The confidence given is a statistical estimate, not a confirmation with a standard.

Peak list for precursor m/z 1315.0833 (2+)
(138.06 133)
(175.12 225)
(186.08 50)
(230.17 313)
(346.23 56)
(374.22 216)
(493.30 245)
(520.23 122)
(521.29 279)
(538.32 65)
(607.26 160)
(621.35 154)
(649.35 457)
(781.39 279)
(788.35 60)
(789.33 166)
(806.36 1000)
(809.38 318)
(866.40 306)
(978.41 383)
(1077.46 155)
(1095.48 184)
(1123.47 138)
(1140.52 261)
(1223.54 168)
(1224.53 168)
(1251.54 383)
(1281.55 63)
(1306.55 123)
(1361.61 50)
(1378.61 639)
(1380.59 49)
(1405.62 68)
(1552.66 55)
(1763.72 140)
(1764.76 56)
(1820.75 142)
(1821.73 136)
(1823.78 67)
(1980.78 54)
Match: (+229.16)-GSFQC(+57.02)GPC(+57.02)QPGFVGDQASGC(+57.02)QR (confident)
Modifications: a TMT 6/10/11-plex tag on the N-terminus, carbamidomethylation on C5, carbamidomethylation on C8 and carbamidomethylation on C20
Error: +1.9 ppm
Explained intensity: 87%
Bond coverage: 15 of 21
Residues the ladder does not order: G1-S2, P7-C8, G14-D15, Q16-A17, G19-Q21
Fragment annotation:
175.12 → y1
230.17 → cleaved tag
346.23 → a2
374.22 → b2
493.30 → a3
520.23 → y4
521.29 → b3
607.26 → y5
621.35 → a4
649.35 → b4
781.39 → a5
788.35 → y7-H2O
789.33 → y7-NH3
806.36 → y7
809.38 → b5
866.40 → b6
978.41 → y9
1077.46 → y10
1123.47 → b8
1223.54 → a9
1224.53 → y11
1251.54 → b9
1281.55 → y12
1306.55 → parent-NH3(2+)
1361.61 → y13-NH3
1378.61 → y13
1405.62 → b11
1552.66 → b12
1820.75 → y17
1823.78 → b15
1980.78 → y18

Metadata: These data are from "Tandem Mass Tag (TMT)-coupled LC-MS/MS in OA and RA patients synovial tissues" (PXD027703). The analysed material came from Homo sapiens. Sample details: run type: fraction series; material: synovial tissue; mixed groups: rheumatoid arthritis pools and osteoarthritis pools; extract: high pH reversed-phase peptide fraction. enzyme=trypsin. Fragmentation was carried out by HCD, with Q Exactive as the instrument.